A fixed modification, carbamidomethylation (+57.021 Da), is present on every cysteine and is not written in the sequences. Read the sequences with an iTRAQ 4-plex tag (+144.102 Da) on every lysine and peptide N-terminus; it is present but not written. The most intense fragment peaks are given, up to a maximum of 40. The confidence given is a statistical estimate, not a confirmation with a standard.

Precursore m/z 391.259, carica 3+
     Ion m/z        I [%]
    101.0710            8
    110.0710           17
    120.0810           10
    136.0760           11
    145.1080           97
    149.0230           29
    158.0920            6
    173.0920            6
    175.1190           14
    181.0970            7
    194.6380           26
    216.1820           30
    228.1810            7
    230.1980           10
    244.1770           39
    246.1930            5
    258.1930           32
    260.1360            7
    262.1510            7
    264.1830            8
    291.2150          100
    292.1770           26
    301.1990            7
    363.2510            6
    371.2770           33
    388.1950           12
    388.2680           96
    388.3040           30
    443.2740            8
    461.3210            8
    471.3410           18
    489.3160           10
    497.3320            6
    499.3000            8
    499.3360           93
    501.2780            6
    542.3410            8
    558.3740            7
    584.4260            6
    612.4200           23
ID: LLQLATPK
Posterior probability: 0.99
Alternative assignments: none
PTMs: only the fixed ones
Molecular formula: C49[13C]6H98N12[15N]2O13
Intensity explained: 64%
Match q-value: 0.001
From protein: Sperm microtubule associated protein 2 (Spmap2, Q9JMB1)
Location: 292-299
Species: Mus musculus
Stretches of unproven order: none
Fragment matches:
ion	m/z
y1 +K	291.2150
y2 +P	388.2680
y2^2	194.6380
y3 +T	489.3160
b1 +L	258.1930
b2 +L	371.2770
b3 +Q	499.3360
b4 +L	612.4200
y4-18	542.3410
a1	230.1980
a3	471.3410
a4	584.4260
internal AT	173.0920
imm Q	101.0710
intact tag	145.1080

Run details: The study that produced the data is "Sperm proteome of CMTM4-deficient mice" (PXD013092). The analysed material came from Mus musculus. Conditions of this sample: material: sperm; itraq mix: Cmtm4 knockout and wild type. Digestion was done with trypsin. Instrument | Q Exactive.